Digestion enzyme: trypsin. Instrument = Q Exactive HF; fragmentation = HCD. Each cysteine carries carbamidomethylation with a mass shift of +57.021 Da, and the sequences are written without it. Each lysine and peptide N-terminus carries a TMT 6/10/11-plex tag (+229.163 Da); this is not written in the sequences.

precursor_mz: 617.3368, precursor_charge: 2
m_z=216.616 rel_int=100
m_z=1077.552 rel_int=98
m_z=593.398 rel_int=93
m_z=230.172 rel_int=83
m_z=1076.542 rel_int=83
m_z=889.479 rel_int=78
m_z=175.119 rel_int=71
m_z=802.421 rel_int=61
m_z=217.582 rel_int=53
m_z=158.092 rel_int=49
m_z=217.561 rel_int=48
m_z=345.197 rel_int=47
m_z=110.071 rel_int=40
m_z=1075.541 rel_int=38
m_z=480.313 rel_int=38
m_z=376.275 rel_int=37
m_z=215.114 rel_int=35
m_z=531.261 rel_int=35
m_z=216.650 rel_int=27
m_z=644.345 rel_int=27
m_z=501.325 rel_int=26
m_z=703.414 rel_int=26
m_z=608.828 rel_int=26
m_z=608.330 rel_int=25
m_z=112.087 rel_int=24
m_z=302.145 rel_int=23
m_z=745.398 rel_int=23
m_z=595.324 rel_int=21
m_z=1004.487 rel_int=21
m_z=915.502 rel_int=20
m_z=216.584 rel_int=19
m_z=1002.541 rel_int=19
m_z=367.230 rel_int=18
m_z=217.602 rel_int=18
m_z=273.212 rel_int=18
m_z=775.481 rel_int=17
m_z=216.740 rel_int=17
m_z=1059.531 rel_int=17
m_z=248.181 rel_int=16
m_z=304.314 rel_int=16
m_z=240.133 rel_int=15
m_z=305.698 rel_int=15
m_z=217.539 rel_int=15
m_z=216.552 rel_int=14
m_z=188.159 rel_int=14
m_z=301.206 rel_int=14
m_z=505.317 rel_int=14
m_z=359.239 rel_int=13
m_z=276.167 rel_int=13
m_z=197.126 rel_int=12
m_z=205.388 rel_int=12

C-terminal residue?
Arginine (R).

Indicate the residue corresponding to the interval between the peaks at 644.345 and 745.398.
The separation is 101.053, consistent with threonine (T) at residue mass 101.048.

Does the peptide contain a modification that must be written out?
Negative.

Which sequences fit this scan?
{"DGEITGLSGR": "99%"}

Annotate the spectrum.
imm. R-NH3 112.087, y1-NH3 158.092, y1 175.119, y2-NH3 215.114, cleaved tag 230.172, y3-NH3 302.145, b1 345.197, b3 531.261, precursor-H2O++ 608.330, precursor-NH3++ 608.828, b4 644.345, y7 703.414, b5 745.398, b6 802.421, y9 889.479, b7 915.502, b8 1002.541

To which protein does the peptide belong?
Tripeptidyl-peptidase 2 (Tpp2, Q64560), residues 86 to 95.

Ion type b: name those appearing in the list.
b1, b3, b4, b5, b6, b7 and b8.

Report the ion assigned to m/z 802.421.
The ion at m/z 802.421 is b6, corresponding to the first 6 residues (DGEITG), charge 1+.

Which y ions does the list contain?
y1, y7 and y9.